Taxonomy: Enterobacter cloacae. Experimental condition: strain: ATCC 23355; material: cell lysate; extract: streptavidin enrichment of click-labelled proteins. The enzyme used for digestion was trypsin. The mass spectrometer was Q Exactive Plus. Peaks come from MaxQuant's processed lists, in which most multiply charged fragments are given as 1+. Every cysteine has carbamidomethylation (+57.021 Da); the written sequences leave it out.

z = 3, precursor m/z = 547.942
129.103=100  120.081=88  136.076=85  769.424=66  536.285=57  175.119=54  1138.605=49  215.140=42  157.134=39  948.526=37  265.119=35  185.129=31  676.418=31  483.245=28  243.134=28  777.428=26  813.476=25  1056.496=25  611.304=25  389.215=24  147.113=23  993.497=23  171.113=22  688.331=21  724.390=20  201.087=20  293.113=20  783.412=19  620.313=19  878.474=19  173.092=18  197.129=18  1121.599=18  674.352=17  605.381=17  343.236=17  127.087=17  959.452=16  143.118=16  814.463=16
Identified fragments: 120.081 [F immonium] | 136.076 [Y immonium] | 536.285 [y4+] | 175.119 [y1+] | 265.119 [a2+] | 777.428 [y7+] | 389.215 [y3+] | 993.497 [y9+] | 293.113 [b2+] | 878.474 [y8+] | 1121.599 [y10+]
Candidates:
* YEIDKDTGALFVDR - very high
Formula: C73H112N18O25 | Monoisotopic mass: 1640.8046 Da | Share of listed intensity explained: 35% | Bond coverage: 8 of 13 | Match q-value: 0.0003 | Protein: Inorganic pyrophosphatase (ppa, A0A267WI06) | Position in protein: 31-44 | Protein's organism: Enterobacter cloacae | Residues whose order the peaks leave open: Y1-E2, I3-D4, G8-L10, V12-D13